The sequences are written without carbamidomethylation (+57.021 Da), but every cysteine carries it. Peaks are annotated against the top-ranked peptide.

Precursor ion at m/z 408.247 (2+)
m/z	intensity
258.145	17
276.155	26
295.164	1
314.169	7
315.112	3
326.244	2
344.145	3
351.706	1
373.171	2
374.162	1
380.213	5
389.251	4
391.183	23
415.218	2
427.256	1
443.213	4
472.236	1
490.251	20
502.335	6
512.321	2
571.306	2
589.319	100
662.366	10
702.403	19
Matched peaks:
m/z 276.155: y2 +EK
m/z 391.183: y3 +D
m/z 490.251: y4 +V
m/z 589.319: y5 +V
m/z 295.164: y5(2+)
m/z 702.403: y6 +I
m/z 351.706: y6(2+)
m/z 326.244: b3 +LIV
m/z 258.145: y2-18
m/z 373.171: y3-18
m/z 472.236: y4-18
m/z 571.306: y5-18
m/z 314.169: int VVD
m/z 344.145: int VDE
m/z 427.256: int IVVD
m/z 443.213: int VVDE
Sequence: LIVVDEK [99%]
Modifications: none
Chemical formula: C37H66N8O12
Explained intensity: 87%
Source protein: Phosphoglucosamine mutase (glmM, Q1D498)
Organism: Myxococcus xanthus
Probable second peptide in the scan: GPCITIR, 2+, precursor 408.72. Ions: b3 315.112, y3 389.251, y4 502.335, y5 662.366

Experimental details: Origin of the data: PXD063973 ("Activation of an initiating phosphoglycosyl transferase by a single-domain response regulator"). The origin of the sample is Myxococcus xanthus DK 1622. Sample details: strain: DK1622 background; material: cells. Cleavage enzyme: trypsin. Setup: Orbitrap Exploris 480, HCD.